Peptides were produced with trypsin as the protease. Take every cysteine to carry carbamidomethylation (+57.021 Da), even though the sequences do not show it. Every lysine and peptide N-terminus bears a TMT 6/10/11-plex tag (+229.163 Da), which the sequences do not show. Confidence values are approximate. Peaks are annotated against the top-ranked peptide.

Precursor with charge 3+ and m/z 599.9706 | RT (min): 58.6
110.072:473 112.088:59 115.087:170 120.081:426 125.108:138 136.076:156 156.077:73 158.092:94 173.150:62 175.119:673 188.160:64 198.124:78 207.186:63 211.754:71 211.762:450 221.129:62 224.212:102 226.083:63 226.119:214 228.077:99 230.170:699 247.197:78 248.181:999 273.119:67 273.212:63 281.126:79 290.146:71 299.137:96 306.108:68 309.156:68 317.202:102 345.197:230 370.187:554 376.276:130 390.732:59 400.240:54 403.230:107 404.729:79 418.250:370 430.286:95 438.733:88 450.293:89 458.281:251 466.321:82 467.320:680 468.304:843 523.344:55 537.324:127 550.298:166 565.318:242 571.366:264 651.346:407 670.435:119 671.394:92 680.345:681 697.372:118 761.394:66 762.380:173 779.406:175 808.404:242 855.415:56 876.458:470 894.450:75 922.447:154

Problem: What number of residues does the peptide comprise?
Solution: It has 13 residues.

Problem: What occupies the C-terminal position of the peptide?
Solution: R, arginine.

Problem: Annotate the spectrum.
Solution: 175.12 y1 +R; 290.15 y2 +D; 403.23 y3 +L; 550.30 y4 +F; 651.35 y5 +T; 779.41 y6 +Q; 876.46 y7 +P; 438.73 y7^2; 317.20 b1 +S; 418.25 b2 +T; 565.32 b3 +F; 680.35 b4 +D; 808.40 b5 +Q; 922.45 b6 +N; 158.09 y1-NH3; 273.12 y2-NH3; 761.39 y6-H2O; 762.38 y6-NH3; 400.24 b2-H2O; 537.32 a3; 894.45 a6; 112.09 imm. R-NH3; 120.08 imm. F; 230.17 tag ion

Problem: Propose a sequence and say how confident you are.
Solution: STFDQNPQTFLDR [confident, 99%]

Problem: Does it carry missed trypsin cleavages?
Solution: No, none.